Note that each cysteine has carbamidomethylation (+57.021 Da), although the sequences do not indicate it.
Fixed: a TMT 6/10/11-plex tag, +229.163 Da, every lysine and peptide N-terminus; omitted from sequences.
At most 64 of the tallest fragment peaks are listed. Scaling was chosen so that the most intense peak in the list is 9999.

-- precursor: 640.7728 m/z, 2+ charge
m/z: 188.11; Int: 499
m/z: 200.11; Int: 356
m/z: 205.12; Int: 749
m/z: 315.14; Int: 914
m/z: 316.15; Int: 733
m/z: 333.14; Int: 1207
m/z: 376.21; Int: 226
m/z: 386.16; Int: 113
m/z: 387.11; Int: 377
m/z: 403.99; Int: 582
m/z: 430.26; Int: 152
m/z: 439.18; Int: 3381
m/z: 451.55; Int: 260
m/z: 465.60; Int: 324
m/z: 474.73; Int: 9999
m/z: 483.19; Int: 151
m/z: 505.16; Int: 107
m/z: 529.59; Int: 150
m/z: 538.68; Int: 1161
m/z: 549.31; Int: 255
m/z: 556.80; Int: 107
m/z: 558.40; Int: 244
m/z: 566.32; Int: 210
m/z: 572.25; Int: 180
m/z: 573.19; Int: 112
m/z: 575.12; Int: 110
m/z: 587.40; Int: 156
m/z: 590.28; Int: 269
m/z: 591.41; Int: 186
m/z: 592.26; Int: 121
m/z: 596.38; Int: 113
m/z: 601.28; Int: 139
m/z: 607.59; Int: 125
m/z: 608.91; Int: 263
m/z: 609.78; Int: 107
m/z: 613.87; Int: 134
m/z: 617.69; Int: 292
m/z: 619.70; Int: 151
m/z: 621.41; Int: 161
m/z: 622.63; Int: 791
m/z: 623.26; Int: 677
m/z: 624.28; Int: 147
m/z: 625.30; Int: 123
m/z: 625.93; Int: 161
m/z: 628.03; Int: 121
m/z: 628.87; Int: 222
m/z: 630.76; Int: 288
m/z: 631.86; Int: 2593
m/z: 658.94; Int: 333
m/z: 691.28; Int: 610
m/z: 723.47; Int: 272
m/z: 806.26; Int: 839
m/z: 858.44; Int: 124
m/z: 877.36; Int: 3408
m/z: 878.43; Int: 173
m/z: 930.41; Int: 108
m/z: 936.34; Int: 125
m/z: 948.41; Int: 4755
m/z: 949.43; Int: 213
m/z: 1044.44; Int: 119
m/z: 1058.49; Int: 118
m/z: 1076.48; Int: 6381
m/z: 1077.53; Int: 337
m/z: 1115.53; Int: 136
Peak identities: 205.12 y1 +W, 333.14 y2 +Q, 590.28 y5 +DAA, 691.28 b4, 806.26 b5 +D, 877.36 b6 +A, 948.41 b7 +A, 1076.48 b8 +Q, 315.14 y2-H2O, 387.11 y3-NH3, 631.86 p-H2O(2+), 878.43 b6+i, 949.43 b7+i, 1077.53 b8+i
First choice: DCGEDAAQW (almost certain, 99%)
Mods: only the fixed ones
Elemental formula: C50[13C]4H78N13[15N]O20S
Calculated monoisotopic mass: 1279.5342 Da
Intensity explained: 47%
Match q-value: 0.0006
Peptide ends: one end was not made by the enzyme
Order not shown by the fragments: D1-E4

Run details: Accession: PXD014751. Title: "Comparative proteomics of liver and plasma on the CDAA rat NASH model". The sample derives from Rattus norvegicus. Sample details: strain: Han Wistar (RjHan:WI); time: 12 weeks on diet; diet: CDAA and CSAA animals mixed in one TMT plex. For digestion, trypsin was used. Mass spectrometer Orbitrap Fusion Lumos, fragmentation CID. Fragment masses are of low resolution, good to about 0.5 m/z.